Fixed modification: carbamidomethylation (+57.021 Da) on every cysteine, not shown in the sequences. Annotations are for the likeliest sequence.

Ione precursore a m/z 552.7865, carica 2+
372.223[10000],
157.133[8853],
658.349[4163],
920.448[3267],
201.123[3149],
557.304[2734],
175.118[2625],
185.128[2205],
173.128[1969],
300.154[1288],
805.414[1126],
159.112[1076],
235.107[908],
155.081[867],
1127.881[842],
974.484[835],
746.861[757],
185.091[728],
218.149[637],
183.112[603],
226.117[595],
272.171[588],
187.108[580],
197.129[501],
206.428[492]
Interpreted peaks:
372.223  y4
157.133  a2
658.349  y8
920.448  y10
201.123  y2-NH3
557.304  y7
185.128  b2
300.154  b3
805.414  y9
155.081  internal PG
218.149  y2
226.117  internal GAP
Matches:
1. AIDFTGGAPGAK [confident, 99%]
PTMs: none; Theoretical neutral mass: 1103.5611 Da; Intensity explained: 76%; Stretches of unproven order: A1-I2, G6-A8, P9-G10, A11-K12

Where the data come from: Experimental condition: organism: marine phytoplankton community (marine metagenome); material: seawater particulate biomass on GFF filter; setting: coastal Antarctic surface ocean, shipboard incubation. enzyme=trypsin. Instrument for these spectra: Orbitrap Fusion.